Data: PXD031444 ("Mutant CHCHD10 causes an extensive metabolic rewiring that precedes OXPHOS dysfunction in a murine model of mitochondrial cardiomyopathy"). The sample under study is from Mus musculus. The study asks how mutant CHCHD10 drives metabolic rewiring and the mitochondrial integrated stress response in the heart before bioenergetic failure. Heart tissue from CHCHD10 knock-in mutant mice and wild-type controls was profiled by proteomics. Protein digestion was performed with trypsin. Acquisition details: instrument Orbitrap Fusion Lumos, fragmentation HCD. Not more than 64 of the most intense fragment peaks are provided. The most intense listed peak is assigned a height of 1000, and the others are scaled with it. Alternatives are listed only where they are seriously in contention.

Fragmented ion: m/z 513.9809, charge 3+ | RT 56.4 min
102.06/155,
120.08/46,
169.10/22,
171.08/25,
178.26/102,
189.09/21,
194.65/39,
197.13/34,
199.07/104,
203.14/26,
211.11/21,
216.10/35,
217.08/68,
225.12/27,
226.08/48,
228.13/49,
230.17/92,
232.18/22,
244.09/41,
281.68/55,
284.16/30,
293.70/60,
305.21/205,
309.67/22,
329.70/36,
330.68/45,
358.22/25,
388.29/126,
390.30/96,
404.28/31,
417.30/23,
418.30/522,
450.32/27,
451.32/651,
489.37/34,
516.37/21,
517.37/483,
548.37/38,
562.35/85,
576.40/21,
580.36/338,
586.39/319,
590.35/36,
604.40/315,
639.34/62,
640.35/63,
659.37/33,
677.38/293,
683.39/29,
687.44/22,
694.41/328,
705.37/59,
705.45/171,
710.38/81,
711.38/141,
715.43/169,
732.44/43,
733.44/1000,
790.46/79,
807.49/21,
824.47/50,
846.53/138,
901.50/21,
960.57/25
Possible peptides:
1. [TMTpro]-LVSELNEK[TMTpro] (very high, 99%)
Mods: a TMTpro tag on the N-terminus and a TMTpro tag on K8; Molecular formula: C56[13C]14H120N12[15N]4O21; Calculated monoisotopic mass: 1538.9165 Da; Precursor error: +2.8 ppm; Bonds covered: 7 of 7; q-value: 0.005; Protein: Kinectin (Ktn1, Q61595)
Fragment matches:
ion	m/z
y1+	451.32
y2+	580.36
y3+	694.41
y4+	807.49
b1+	418.30
b2+	517.37
b3+	604.40
b4+	733.44
b5+	846.53
b6+	960.57
y2-H2O+	562.35
y2-H2O++	281.68
y3-NH3+	677.38
y4-NH3+	790.46
b3-H2O+	586.39
b4-H2O+	715.43
a1+	390.30
a2+	489.37
a3+	576.40
a4+	705.45
int(SE-CO)	189.09
int(SE-H2O)	199.07
int(NE-CO)	216.10
int(SE)	217.08
int(NE-H2O)	226.08
int(LN)	228.13
int(NE)	244.09
E immonium	102.06
tag ion	305.21